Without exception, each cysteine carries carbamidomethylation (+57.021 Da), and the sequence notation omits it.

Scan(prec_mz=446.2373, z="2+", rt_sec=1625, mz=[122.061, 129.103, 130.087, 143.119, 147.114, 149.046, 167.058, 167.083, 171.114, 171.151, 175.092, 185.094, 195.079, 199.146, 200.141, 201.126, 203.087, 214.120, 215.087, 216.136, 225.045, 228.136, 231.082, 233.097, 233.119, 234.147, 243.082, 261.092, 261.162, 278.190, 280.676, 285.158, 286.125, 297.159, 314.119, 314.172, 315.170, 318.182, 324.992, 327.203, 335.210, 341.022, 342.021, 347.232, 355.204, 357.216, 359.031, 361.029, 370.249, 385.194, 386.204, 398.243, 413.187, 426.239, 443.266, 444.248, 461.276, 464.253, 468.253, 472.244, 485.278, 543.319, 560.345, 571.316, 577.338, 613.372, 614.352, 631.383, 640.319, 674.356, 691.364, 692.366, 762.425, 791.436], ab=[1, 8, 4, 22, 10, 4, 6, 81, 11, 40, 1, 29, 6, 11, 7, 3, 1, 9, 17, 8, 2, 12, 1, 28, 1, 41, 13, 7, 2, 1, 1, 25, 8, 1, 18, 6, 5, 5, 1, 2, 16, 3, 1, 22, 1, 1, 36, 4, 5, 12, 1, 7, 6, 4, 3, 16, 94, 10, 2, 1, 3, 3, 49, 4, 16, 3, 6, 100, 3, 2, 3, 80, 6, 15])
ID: EMAVNLSK
Reliability: confident
Runners-up: nothing close
PTMs: none
Error: +7.7 ppm
Observed mass: 890.460 Da
Fragment annotation: 631.383 (y6); 461.276 (y4); 560.345 (y5); 234.147 (y2); 233.097 (a2); 285.158 (int(AVN)); 347.232 (y3); 143.119 (int(AV-28)); 314.119 (b3-18); 444.248 (y4-17); 243.082 (b2-18); 228.136 (int(NL)); 171.114 (int(AV)); 147.114 (y1); 214.120 (int(VN)); 129.103 (y1-18); 216.136 (y2-18); 200.141 (int(NL-28)); 398.243 (int(AVNL)); 261.092 (b2); 413.187 (b4-18); 762.425 (y7); 614.352 (y6-17); 315.170 (int(NLS)); 130.087 (y1-17); 443.266 (y4-18); 201.126 (int(LS)); 543.319 (y5-17); 640.319 (b6-18); 613.372 (y6-18); 327.203 (int(VNL)); 280.676 (y5^2); 203.087 (int(MA)); 297.159 (int(NLS-18)); 175.092 (int(MA-28))

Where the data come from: The sample material stems from Homo sapiens. Fragmentation mode: HCD.